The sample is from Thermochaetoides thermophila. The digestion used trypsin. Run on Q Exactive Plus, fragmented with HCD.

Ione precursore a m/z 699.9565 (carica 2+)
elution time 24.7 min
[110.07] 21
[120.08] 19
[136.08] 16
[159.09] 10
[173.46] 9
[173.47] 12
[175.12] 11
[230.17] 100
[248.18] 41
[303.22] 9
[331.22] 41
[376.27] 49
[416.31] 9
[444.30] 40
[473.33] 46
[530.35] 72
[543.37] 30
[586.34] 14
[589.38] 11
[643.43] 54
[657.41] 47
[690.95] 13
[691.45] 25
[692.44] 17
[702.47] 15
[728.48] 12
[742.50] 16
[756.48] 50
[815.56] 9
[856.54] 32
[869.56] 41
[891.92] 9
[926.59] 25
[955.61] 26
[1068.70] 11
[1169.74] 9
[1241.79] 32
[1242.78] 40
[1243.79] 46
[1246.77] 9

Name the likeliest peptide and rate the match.
[+229.1629]-TIVNVLGPK[+229.1629], 99%

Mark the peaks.
mz,ion
230.17,intact tag
303.22,a1
331.22,b1
376.27,y1
416.31,a2
444.30,b2
473.33,y2
530.35,y3
543.37,b3
643.43,y4
657.41,b4
690.95,precursor-18^2
691.45,precursor-17^2
728.48,a5
742.50,y5
756.48,b5
856.54,y6
869.56,b6
926.59,b7
955.61,y7
1068.70,y8

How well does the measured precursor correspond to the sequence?
Theory gives m/z 699.9579; the error is then -2.0 ppm.

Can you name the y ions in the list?
y1, y2, y3, y4, y5, y6, y7 and y8.

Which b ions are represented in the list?
b1, b2, b3, b4, b5, b6 and b7.